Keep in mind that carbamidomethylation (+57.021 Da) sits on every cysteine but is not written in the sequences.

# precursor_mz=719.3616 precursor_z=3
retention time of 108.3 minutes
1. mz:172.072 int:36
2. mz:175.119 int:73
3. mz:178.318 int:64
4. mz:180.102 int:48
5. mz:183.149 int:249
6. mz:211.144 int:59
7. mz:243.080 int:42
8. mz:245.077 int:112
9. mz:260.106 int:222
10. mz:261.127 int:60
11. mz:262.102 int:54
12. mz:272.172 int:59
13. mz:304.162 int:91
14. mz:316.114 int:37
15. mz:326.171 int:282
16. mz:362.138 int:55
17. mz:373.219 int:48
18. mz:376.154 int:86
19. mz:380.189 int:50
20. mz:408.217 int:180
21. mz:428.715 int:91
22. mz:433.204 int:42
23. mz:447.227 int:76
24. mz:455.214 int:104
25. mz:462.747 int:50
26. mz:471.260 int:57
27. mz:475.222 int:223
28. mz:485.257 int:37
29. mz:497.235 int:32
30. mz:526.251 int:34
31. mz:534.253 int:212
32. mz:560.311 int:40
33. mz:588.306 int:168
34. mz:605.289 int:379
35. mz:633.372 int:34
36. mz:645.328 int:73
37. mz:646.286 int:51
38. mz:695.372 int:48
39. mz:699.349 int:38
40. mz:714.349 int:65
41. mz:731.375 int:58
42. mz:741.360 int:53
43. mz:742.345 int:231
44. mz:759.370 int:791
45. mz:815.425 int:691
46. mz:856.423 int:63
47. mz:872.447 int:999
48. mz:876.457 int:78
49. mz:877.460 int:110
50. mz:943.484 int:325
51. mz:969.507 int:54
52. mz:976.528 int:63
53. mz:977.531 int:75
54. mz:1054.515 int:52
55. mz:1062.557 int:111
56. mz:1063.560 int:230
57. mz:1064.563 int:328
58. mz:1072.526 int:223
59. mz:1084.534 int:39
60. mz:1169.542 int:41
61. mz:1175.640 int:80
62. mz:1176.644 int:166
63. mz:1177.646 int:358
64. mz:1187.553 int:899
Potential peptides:
* IM[+15.9949]DVLGNPIDEAGPIATEER (0.90)
Formula: C91H150N24O34S
Explained intensity: 74%
Backbone bonds with an ion: 17 of 19
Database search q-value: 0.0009
Observed mass: 2155.063 Da
Residues the ladder does not order: I1-M2, P14-I15
Peak annotations: 872.447 y8; 1187.553 y11; 759.370 b7; 815.425 y7; 605.289 y5; 943.484 y9; 326.171 PID internal; 183.149 PI-28 internal; 742.345 b7-17; 475.222 b4; 1072.526 y10; 534.253 y4; 408.217 y7(2+); 588.306 b5; 245.077 DE internal; 455.214 PIDE internal; 304.162 y2; 376.154 b3; 447.227 a4; 645.328 b6; 175.119 y1; 856.423 b8; 261.127 b2; 211.144 PI internal; 731.375 a7; 362.138 M[+15.9949]DV internal; 969.507 b9; 741.360 b7-18; 1054.515 y10-18; 695.372 b7-64; 433.204 y3; 1169.542 y11-18; 560.311 a5; 1084.534 b10; 699.349 y13(2+); 316.114 DEA internal; 172.072 GN internal; 526.251 PIDEA internal

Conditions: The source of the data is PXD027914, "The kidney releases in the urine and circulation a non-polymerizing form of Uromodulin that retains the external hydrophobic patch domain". Experimental condition: organism: Homo sapiens; method: Orbitrap Fusion Lumos, trypsin digest, EThcD. Enzyme used for proteolysis: trypsin. These are HCD spectra.